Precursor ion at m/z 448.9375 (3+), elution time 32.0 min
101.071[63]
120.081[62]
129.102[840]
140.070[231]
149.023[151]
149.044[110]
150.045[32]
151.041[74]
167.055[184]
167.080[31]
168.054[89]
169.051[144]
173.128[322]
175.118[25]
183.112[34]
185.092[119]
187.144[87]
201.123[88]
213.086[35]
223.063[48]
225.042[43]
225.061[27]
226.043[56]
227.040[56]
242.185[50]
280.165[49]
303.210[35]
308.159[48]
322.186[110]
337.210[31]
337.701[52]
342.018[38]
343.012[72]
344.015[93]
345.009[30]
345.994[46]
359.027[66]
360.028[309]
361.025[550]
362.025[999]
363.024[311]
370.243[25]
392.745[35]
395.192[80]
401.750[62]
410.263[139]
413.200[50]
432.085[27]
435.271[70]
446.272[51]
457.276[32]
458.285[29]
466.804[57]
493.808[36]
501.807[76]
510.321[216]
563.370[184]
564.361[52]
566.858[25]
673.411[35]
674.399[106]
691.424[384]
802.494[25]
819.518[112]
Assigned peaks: {"129.102": "y1-H2O", "691.424": "y5", "510.321": "y8²⁺", "563.370": "y4", "410.263": "y6²⁺", "185.092": "a2", "819.518": "y6", "674.399": "y5-NH3", "395.192": "b4-H2O", "501.807": "y8-NH3²⁺", "101.071": "immonium Q", "120.081": "immonium F", "401.750": "y6-NH3²⁺", "466.804": "y7²⁺", "337.701": "y5-NH3²⁺", "413.200": "b4", "308.159": "b3-H2O", "213.086": "b2", "303.210": "y2", "457.276": "int. SLKQ", "458.285": "y7-NH3²⁺", "370.243": "int. LKQ", "566.858": "y9²⁺", "802.494": "y6-NH3"}
Top hit: [-17.0265]-QTLSLKQLFRK (0.99)
Intensity explained: 37%
Protein: Structural maintenance of chromosomes protein 3 (SMC3, Q9UQE7)
Location: 958-968
Measured neutral mass: 1343.791 Da

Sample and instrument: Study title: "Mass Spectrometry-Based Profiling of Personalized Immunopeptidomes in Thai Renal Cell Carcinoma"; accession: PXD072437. The sample was taken from Homo sapiens. Conditions of this sample: material: kidney tumour tissue; clinical group: renal cell carcinoma; extract: HLA class I immunopeptides (W6/32 immunoprecipitation); fraction: 7. Proteolytic digestion was not part of the sample preparation. Note that the instrument was Q Exactive HF.